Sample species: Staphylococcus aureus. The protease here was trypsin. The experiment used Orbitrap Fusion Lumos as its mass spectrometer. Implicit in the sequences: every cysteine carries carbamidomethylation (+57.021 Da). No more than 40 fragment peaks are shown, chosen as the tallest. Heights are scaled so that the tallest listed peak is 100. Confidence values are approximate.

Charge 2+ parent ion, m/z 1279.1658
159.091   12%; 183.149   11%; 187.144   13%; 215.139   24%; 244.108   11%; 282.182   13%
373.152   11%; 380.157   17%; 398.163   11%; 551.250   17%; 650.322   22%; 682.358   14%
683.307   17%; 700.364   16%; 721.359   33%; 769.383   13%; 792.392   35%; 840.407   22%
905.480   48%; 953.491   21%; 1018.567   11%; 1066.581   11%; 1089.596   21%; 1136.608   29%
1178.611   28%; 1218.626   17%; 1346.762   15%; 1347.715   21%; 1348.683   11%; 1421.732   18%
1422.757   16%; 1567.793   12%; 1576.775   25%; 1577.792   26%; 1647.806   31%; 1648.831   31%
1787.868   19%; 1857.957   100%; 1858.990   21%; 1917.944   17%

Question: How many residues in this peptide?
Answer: Residues: 24.

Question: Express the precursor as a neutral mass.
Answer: First m/z − 1.00728, then × 2: 2556.317 Da.

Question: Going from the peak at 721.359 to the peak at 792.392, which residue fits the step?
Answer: Difference 71.033, in line with alanine (A) (residue mass 71.037).

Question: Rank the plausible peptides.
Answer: TLLGWEPIATQEEAILAAVDSMAK
Chance of being right: 99%
Alternative assignments: n/a

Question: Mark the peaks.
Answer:
1857.957  y18
905.480  y9
792.392  y8
721.359  y7
1647.806  y16
1576.775  y15
215.139  b2
650.322  y6
1089.596  y11
551.250  y5
1218.626  y12
700.364  b6
682.358  b6-H2O
187.144  a2
282.182  int. PIA
159.091  immonium W
244.108  int. GW
1018.567  y10
373.152  int. GWE

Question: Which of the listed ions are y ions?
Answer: y5, y6, y7, y8, y9, y10, y11, y12, y15, y16 and y18.

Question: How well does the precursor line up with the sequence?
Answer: theoretical_mz=1279.1645; error=+1.0 ppm.

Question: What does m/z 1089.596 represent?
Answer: m/z 1089.596: y11, the last 11 residues (AILAAVDSMAK), charge 1+.